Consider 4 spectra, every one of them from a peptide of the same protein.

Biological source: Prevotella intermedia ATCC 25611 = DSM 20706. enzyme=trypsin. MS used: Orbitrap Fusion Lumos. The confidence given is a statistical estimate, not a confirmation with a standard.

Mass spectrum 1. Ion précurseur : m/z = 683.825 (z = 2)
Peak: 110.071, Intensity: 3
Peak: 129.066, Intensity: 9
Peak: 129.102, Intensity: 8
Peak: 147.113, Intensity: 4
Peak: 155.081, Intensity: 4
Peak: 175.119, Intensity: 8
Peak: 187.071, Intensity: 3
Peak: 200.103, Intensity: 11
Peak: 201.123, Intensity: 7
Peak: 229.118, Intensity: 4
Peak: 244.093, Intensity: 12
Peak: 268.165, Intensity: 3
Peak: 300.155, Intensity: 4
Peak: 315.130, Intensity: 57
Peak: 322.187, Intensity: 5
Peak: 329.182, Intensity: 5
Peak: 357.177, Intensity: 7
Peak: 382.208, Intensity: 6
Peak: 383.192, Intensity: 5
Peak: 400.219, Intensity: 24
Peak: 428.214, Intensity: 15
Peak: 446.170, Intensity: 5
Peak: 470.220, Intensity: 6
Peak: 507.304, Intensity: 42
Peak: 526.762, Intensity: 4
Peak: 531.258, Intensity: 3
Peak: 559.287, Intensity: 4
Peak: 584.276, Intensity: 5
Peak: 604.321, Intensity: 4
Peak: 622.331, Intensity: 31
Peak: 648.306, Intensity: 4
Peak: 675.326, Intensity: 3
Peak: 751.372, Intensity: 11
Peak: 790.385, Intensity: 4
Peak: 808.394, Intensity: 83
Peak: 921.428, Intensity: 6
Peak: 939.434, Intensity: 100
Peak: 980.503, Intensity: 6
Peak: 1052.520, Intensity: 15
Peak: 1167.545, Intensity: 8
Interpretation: AGADIMGEN[Deamidated]GKFR - firm
Peaks accounted for: b(2) 129.066, y(1) 175.119, internal-AD 187.071, b(3) 200.103, internal-DI-CO 201.123, internal-DI 229.118, internal-GAD 244.093, internal-ADI 300.155, b(4) 315.130, y(2) 322.187, internal-GADI 357.177, a(5) 400.219, b(5) 428.214, y(8)^2+ 470.220, y(4) 507.304, y(9)^2+ 526.762, y(10)^2+ 584.276, y(5) 622.331, y(12)^2+ 648.306, y(6) 751.372, y(7)-H2O 790.385, y(7) 808.394, y(8)-H2O 921.428, y(8) 939.434, y(9) 1052.520, y(10) 1167.545

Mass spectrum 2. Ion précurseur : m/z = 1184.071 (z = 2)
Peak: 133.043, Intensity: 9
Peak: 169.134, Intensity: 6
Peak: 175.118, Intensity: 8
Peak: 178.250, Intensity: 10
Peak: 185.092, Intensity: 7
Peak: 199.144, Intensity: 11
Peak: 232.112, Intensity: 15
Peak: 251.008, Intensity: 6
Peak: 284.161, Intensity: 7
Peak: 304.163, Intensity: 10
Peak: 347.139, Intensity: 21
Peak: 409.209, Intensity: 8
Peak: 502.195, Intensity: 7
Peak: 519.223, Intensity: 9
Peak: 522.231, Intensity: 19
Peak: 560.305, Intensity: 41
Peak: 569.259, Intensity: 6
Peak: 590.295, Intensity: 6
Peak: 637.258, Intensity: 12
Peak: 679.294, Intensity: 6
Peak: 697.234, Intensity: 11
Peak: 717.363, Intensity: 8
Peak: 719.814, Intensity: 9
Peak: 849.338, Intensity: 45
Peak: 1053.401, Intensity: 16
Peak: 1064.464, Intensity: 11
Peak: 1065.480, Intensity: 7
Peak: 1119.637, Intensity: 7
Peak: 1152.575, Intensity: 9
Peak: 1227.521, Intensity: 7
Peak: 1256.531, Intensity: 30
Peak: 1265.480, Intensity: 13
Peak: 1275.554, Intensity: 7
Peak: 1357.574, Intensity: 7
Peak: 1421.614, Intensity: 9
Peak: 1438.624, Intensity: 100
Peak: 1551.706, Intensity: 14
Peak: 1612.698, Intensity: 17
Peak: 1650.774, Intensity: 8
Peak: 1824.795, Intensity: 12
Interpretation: VVVTNGM[Oxidation]VIPNYSKPDDW[Dioxidation]ER - good
Peaks accounted for: y(1) 175.118, b(2) 199.144, y(2) 304.163, y(3) 522.231, internal-PNYSK 590.295, y(4) 637.258, b(7) 717.363, y(11)^2+ 719.814, y(6) 849.338, y(8) 1064.464, y(9) 1227.521, y(11) 1438.624, y(12) 1551.706, y(13) 1650.774

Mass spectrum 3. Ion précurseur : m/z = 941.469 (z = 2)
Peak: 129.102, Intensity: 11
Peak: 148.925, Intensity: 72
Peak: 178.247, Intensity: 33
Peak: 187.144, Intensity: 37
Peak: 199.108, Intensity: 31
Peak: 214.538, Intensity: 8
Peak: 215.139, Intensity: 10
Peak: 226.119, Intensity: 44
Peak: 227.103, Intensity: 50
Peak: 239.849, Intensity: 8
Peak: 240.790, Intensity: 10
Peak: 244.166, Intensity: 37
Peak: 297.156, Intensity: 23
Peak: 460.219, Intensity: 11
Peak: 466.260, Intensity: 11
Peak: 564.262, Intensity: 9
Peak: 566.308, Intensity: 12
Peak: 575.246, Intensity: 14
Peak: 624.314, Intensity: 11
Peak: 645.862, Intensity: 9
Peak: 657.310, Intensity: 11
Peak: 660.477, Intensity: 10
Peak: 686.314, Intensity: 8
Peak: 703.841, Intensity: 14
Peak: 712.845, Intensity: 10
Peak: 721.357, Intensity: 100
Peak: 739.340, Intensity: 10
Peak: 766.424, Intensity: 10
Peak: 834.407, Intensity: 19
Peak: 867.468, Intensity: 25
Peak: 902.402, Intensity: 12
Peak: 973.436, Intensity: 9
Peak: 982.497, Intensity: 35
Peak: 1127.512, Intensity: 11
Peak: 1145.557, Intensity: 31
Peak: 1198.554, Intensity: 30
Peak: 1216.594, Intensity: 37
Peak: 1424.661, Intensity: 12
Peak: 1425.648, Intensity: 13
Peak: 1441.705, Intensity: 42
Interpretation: TLPEPQAYDTSINHAPK - firm
Peaks accounted for: y(1)-H2O 129.102, a(2) 187.144, internal-PE-CO 199.108, b(2) 215.139, internal-PQ 226.119, internal-PE 227.103, y(2) 244.166, internal-PQA 297.156, internal-PQAY 460.219, y(5) 566.308, internal-PQAYD 575.246, internal-PEPQAY 686.314, y(13)-NH3^2+ 712.845, y(13)^2+ 721.357, y(7) 766.424, y(15)^2+ 834.407, y(8) 867.468, y(9) 982.497, y(10) 1145.557, y(11) 1216.594, y(13) 1441.705

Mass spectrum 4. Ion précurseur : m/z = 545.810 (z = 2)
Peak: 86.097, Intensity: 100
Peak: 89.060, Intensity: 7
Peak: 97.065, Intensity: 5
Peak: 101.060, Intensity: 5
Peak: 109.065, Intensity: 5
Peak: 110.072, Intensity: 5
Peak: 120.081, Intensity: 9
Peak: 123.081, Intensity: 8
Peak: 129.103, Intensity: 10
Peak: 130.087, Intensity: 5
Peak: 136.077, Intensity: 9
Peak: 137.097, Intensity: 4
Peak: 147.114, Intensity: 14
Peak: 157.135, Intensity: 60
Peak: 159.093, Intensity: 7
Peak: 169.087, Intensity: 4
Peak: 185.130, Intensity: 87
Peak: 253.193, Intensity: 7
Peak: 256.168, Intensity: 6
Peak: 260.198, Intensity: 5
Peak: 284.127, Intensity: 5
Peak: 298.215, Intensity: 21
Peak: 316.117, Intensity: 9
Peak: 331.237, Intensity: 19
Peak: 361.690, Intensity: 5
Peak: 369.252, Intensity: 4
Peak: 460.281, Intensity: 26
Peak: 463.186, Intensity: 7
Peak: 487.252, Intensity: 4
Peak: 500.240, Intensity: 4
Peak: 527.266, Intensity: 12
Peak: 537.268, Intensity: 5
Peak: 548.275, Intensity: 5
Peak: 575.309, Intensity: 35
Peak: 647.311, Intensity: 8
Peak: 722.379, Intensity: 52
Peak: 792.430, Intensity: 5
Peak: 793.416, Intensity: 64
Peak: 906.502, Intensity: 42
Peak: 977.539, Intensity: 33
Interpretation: IALAFN[Deamidated]EAIK - firm
Peaks accounted for: L/I immonium 86.097, F immonium 120.081, y(1)-H2O 129.103, y(1)-NH3 130.087, y(1) 147.114, a(2) 157.135, b(2) 185.130, internal-ALA 256.168, y(2) 260.198, b(3) 298.215, internal-N[Deamidated]EA 316.117, y(3) 331.237, y(6)^2+ 361.690, b(4) 369.252, y(4) 460.281, internal-AFN[Deamidated]E 463.186, y(5) 575.309, y(6) 722.379, y(7) 793.416, y(8) 906.502, y(9) 977.539

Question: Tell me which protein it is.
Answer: Urocanate hydratase (hutU, A0A2A6EE48).

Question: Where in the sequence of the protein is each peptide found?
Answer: TLPEPQAYDTSINHAPK (17-33), VVVTNGMVIPNYSKPDDWER (176-195), AGADIMGENGKFR (408-420), IALAFNEAIK (513-522).

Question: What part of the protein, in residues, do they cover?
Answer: 60 of 665 residues; coverage 9%.